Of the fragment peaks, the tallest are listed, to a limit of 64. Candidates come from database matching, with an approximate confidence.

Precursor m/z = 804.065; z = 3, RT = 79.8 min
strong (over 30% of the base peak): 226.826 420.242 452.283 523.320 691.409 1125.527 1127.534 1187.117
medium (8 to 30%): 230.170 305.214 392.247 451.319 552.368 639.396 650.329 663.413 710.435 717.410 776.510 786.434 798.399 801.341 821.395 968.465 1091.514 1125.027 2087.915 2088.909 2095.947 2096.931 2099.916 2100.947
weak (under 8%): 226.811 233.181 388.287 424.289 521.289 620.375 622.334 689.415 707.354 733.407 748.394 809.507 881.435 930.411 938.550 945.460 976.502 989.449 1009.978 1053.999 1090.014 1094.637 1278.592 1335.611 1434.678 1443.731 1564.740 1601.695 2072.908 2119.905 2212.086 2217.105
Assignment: (tmtpro)-SEEGNFFYGVEVASTK(tmtpro) with a potassium ion in place of a proton (+37.956 Da); the site is not settled
Confidence: high, 90%
Source protein: Major outer membrane protein (Bd0427, Q6MQN4); Protein positions: 243-258; Protein's organism: Bdellovibrio bacteriovorus
Annotated peaks:
y1	451.32
y2	552.37
y3	639.40
y4	710.44
y5	809.51
y6	976.50
y14^2	945.46
y15^2	1009.98
b1	392.25
b2	521.29
b3	650.33
b4	707.35
b5	821.40
b6	968.47
b8	1278.59
b9	1335.61
b10	1434.68
b11	1601.70
a3	622.33
precursor-17^3	798.40
cleaved tag	305.21

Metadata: Enzymatic digestion was performed using trypsin. The instrument used was Orbitrap Fusion Lumos.